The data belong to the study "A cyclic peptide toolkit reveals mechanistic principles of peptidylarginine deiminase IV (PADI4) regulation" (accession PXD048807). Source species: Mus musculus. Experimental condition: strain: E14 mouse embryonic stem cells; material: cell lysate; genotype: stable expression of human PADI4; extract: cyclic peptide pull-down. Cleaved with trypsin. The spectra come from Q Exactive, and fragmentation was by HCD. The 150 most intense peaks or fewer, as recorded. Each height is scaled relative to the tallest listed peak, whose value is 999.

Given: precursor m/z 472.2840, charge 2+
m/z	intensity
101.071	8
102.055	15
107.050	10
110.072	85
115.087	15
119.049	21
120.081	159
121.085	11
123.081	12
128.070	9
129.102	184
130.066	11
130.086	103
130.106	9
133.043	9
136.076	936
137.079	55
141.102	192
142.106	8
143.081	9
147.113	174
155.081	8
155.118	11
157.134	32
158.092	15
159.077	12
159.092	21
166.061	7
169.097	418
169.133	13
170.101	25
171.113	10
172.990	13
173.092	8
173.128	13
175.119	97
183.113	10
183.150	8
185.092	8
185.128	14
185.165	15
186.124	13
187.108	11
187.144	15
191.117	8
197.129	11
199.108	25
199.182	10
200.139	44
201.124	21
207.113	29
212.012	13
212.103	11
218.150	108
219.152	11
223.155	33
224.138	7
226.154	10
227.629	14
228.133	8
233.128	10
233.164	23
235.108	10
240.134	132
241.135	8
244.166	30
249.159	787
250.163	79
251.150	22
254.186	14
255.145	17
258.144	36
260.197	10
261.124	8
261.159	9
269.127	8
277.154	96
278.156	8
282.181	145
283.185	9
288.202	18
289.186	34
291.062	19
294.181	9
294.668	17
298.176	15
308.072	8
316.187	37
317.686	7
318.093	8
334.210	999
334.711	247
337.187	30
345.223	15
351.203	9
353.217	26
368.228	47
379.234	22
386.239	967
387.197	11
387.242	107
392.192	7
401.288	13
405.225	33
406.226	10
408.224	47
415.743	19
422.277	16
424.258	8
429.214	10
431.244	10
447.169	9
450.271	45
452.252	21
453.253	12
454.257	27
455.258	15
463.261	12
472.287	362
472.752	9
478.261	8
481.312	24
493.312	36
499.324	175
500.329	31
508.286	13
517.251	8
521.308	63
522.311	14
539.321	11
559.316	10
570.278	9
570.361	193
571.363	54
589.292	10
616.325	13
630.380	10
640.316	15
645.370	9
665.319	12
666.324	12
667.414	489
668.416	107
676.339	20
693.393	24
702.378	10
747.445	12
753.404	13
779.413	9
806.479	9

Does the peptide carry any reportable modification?
Nope.

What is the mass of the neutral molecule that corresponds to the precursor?
Evaluating 2 × (m/z − 1.00728) gives 942.553 Da.

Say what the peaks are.
y1+ = 147.113, y2+ = 218.150, y3+ = 289.186, y4+ = 386.239, y5+ = 499.324, y6+ = 570.361, y7+ = 667.414, y7++ = 334.210, y8++ = 415.743, b2+ = 277.154, y1-H2O+ = 129.102, y1-NH3+ = 130.086, y2-H2O+ = 200.139, y2-NH3+ = 201.124, y4-H2O+ = 368.228, a2+ = 249.159, parent++ = 472.287, int AA-CO = 115.087, int PA-CO = 141.102, int AA = 143.081, int AI-CO = 157.134, int PA = 169.097, int AI = 185.128, int YP-CO = 233.128, int PAA = 240.134, int YP = 261.124, int PAI = 282.181, int AIPA = 353.217, int PAIP = 379.234, int PAIPA = 450.271, int PAIPAA = 521.308, imm(Y) = 136.076, y1-H2O+ M+1 = 130.106, imm(Y) M+1 = 137.079, int PA-CO M+1 = 142.106, int PA M+1 = 170.101, y2+ M+1 = 219.152, int PAA M+1 = 241.135, a2+ M+1 = 250.163, b2+ M+1 = 278.156, int PAI M+1 = 283.185, y7++ M+1 = 334.711, y4+ M+1 = 387.242, y5+ M+1 = 500.329, int PAIPAA M+1 = 522.311, y6+ M+1 = 571.363, y7+ M+1 = 668.416

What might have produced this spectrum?
LYPAIPAAK
Assignment confidence: 0.99

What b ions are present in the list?
b2.

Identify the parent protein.
DNA (cytosine-5)-methyltransferase 3B (Dnmt3b, O88509), residues 569 to 577 (other genes whose proteins hold it: 1).

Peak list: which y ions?
y1, y2, y3, y4, y5, y6, y7 and y8.

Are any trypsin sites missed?
Zero.